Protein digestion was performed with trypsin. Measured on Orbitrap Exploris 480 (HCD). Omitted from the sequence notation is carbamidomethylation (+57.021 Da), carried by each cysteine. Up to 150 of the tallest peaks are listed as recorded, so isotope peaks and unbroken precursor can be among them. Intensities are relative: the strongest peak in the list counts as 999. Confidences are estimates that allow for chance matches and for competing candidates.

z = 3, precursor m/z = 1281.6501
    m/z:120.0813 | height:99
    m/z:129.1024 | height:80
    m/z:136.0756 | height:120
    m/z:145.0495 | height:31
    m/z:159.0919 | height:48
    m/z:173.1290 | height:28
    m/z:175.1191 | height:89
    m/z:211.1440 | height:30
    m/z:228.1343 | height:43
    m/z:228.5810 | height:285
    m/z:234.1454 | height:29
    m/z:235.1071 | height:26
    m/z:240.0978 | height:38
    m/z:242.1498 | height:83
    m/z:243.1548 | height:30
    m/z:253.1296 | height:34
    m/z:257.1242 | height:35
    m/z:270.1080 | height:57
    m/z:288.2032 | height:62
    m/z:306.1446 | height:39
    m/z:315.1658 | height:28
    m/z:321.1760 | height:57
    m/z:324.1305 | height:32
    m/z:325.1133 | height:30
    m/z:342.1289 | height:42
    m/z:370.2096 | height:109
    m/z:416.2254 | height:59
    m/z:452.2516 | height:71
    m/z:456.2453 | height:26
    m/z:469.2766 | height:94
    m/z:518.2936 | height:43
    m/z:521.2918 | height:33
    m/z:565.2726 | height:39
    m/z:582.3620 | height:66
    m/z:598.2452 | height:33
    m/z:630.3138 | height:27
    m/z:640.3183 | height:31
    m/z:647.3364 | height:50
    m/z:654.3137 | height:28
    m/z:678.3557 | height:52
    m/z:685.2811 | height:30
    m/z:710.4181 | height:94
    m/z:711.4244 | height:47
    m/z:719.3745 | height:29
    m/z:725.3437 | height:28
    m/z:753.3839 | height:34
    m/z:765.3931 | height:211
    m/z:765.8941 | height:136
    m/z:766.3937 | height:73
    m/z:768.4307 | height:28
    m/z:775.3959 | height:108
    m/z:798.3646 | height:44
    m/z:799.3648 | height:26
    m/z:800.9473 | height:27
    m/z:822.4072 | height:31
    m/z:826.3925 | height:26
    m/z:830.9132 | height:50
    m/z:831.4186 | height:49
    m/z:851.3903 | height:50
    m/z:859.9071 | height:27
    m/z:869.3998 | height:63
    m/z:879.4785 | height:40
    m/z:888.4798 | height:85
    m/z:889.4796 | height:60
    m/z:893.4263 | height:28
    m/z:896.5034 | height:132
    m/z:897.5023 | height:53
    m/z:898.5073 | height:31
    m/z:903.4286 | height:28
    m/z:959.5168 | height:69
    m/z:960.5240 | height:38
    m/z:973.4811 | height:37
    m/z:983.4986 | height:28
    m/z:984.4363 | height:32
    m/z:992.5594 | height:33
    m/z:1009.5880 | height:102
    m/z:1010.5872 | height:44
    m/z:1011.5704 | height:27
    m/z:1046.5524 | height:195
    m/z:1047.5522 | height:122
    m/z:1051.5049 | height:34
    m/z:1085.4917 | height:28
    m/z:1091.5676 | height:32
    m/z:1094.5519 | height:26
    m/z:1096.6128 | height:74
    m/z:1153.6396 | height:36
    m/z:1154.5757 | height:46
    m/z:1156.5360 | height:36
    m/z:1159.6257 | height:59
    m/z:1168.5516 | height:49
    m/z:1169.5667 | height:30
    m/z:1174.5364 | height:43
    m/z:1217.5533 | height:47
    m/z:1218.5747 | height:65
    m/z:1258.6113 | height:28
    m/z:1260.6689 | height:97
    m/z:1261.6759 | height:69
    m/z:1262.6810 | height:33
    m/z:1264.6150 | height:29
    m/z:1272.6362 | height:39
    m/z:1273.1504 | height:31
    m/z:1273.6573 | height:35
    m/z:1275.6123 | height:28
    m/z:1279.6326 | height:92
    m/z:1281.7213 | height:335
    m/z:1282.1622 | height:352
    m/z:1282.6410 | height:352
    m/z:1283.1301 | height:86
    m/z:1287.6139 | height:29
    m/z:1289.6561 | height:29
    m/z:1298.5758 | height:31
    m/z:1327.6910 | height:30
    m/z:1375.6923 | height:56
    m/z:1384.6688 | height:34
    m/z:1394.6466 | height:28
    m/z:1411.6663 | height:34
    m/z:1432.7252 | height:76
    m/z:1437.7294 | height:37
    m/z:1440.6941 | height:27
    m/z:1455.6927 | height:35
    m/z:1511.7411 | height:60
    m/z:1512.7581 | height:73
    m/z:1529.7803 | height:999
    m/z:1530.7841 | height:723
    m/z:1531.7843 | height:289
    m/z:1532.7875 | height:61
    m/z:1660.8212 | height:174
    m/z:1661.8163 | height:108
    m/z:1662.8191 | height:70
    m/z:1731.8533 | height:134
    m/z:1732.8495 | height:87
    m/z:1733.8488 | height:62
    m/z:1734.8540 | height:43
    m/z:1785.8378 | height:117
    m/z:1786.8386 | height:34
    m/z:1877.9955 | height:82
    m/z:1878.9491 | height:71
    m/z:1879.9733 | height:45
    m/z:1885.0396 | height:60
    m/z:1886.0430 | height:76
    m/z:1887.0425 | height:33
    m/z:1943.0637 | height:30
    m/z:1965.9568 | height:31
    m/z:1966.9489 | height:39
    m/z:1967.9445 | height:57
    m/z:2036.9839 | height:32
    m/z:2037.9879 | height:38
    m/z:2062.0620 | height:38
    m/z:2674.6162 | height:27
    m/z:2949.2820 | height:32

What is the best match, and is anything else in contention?
LQQVLQWLSGPGEEQLASFAMPGDTLSALQETELR (prob. 0.99)

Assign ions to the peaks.
175.12,y1
288.20,y2
518.29,y4
647.34,y5
775.40,y6
888.48,y7
959.52,y8
1046.55,y9
1159.63,y10
1260.67,y11
1375.69,y12
1432.73,y13
1529.78,y14
765.39,y14²⁺
1660.82,y15
830.91,y15²⁺
1731.85,y16
1878.95,y17
1965.96,y18
2036.98,y19
242.15,b2
370.21,b3
469.28,b4
582.36,b5
710.42,b6
896.50,b7
1009.59,b8
1096.61,b9
1153.64,b10
1878.00,b17
630.31,y5-NH3
315.17,y5-H2O²⁺
1512.76,y14-NH3
822.41,y15-NH3²⁺
452.25,b4-NH3
879.48,b7-NH3
992.56,b8-NH3
228.13,internal-QV
235.11,internal-SF
257.12,internal-QQ
270.11,internal-PGD
306.14,internal-ASF
654.31,internal-PGEEQL
120.08,F immonium
159.09,W immonium
243.15,b2 iso1
711.42,b6 iso1
765.89,y14²⁺ iso1
766.39,y14²⁺ iso2
831.42,y15²⁺ iso1
889.48,y7 iso1
897.50,b7 iso1
898.51,b7 iso2
960.52,y8 iso1
1010.59,b8 iso1
1047.55,y9 iso1
1261.68,y11 iso1
1262.68,y11 iso2
1530.78,y14 iso1
1531.78,y14 iso2
1532.79,y14 iso3
1661.82,y15 iso1
1662.82,y15 iso2
1732.85,y16 iso1
1733.85,y16 iso2
1734.85,y16 iso3
1966.95,y18 iso1
1967.94,y18 iso2
2037.99,y19 iso1

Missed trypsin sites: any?
Zero missed sites.

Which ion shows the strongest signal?
At m/z 1529.7803: y14, corresponding to the last 14 residues (PGDTLSALQETELR), charge 1+.

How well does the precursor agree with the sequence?
The calculated m/z equals 1281.6472; accordingly, the error equals +2.3 ppm.